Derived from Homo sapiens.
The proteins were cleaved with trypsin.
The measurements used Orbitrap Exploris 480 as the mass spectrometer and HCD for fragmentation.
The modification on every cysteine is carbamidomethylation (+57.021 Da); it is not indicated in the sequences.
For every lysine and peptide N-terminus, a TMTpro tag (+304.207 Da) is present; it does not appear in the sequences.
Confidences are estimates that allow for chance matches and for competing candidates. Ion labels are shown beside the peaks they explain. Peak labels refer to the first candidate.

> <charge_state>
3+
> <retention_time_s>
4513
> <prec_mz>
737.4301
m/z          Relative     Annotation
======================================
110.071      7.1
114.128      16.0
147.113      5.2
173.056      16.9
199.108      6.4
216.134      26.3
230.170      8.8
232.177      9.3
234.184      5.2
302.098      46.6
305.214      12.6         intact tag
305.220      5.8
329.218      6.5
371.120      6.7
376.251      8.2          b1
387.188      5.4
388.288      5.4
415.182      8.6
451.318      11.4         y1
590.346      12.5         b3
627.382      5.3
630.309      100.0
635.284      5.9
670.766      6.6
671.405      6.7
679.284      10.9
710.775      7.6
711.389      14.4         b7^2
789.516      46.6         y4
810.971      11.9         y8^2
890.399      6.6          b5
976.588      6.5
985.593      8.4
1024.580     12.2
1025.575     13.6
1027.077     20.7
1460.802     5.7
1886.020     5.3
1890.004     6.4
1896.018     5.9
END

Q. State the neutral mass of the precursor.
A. A neutral mass of 2209.268 Da follows from (m/z − 1.00728) × 3.

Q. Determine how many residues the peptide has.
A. The peptide has 11 residues.

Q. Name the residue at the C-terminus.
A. K, lysine.

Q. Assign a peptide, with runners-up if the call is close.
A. AVDGY[Phospho]VKPQIK, 0.99